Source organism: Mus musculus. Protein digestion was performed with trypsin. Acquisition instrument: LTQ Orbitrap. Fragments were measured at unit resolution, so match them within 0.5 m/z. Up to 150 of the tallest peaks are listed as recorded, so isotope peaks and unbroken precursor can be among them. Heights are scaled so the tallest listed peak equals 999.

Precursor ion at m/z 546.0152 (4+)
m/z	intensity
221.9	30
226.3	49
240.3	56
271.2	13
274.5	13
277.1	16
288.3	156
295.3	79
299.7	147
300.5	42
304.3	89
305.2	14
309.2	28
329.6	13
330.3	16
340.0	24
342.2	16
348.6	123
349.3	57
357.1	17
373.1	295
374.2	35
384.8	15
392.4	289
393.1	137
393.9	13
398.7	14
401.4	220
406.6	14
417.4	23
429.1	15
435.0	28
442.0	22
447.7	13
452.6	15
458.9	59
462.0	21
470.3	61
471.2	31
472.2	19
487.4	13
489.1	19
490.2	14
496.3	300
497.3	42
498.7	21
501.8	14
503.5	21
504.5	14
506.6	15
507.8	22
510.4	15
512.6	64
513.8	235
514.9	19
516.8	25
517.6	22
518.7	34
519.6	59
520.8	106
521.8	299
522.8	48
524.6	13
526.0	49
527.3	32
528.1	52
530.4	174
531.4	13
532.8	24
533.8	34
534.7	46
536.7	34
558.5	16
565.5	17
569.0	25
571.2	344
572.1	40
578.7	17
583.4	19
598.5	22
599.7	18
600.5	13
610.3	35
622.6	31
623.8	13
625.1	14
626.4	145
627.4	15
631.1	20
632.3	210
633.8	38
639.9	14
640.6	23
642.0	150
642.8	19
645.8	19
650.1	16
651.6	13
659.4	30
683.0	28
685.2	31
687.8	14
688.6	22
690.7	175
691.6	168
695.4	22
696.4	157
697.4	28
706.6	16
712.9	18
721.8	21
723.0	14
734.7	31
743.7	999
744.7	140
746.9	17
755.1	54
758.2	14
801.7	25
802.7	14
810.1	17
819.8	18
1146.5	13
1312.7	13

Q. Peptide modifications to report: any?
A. Yes, it is modified: oxidation on M2 and phosphorylation on S3.

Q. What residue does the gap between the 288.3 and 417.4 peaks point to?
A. Observed 129.1, residue mass 129.0, matched to glutamate (E).

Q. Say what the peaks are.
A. y2 288.3, y3 417.4, y6 801.7, y6 2+ 401.4, y12 2+ 743.7, y12 3+ 496.3, y14 3+ 571.2, b2 304.3, b5 696.4, b9 2+ 569.0, b11 2+ 690.7, b12 2+ 755.1, b15 3+ 632.3, b3-H3PO4 373.1, b4-H3PO4 470.3, b5-H3PO4 598.5, b5-H3PO4 2+ 299.7, b11-H3PO4 2+ 642.0, b13-H3PO4 3+ 513.8, b6-H3PO4 2+ or b5 2+ 348.6, parent-H3PO4 4+ 521.8, b3-H3PO4 iso1 374.2, b5 iso1 697.4, y6 iso1 802.7

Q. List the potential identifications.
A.
1. RM(+15.99)S(+79.97)PKPELTEDQKQEIR | 99%

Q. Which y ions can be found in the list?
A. y2, y3, y6, y12 and y14.

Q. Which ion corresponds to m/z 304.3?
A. The signal at m/z 304.3 corresponds to b2, namely the first 2 residues (RM), charge 1+.